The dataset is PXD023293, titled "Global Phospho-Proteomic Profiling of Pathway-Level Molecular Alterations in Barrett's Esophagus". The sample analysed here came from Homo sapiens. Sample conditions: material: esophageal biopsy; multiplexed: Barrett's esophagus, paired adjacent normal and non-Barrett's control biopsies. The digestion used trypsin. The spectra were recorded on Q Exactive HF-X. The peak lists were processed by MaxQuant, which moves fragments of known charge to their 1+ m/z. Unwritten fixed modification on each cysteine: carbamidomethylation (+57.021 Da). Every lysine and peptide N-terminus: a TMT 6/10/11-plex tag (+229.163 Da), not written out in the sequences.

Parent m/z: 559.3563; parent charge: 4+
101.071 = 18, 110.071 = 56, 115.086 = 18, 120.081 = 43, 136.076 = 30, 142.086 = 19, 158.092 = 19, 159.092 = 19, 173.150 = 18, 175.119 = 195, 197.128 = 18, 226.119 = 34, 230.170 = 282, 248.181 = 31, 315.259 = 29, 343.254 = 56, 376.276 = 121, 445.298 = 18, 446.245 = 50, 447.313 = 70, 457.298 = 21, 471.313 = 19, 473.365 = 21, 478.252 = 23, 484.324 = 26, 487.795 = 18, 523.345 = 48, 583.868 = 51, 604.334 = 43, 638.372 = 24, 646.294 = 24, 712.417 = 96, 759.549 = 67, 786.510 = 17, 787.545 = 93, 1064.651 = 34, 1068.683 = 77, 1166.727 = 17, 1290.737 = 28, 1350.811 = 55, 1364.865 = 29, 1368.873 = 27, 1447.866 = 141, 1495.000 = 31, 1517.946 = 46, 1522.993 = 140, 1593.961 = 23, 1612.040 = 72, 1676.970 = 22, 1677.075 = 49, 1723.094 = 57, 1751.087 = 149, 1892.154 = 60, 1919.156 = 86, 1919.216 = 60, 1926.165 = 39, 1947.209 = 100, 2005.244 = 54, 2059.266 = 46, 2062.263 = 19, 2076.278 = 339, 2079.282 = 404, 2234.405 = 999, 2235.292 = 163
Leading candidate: ISKPPSPKPMPVIR, 0.99
Modified residues: only the fixed ones
Formula: C95[13C]12H183N22[15N]3O23S
Theoretical neutral mass: 2233.3953 Da
Error: +0.4 ppm
Share of listed intensity explained: 55%
Organism: Homo sapiens
Precursor neutral mass: 2233.396 Da
Residues whose order the peaks leave open: S2-K3, P5-S6, P7-K8, P9-M10, P11-V12
Fragment assignments:
m/z 158.092: y1-NH3
m/z 175.119: y1
m/z 230.170: cleaved tag
m/z 315.259: a1
m/z 343.254: b1
m/z 484.324: y4
m/z 583.868: y8 2+
m/z 712.417: y6
m/z 759.549: a3
m/z 787.545: b3
m/z 1068.683: b6
m/z 1166.727: y8
m/z 1350.811: y10
m/z 1447.866: y11
m/z 1495.000: a8
m/z 1522.993: b8
m/z 1723.094: a10
m/z 1751.087: b10
m/z 1892.154: y13
m/z 1919.216: a12
m/z 1947.209: b12
m/z 2234.405: precursor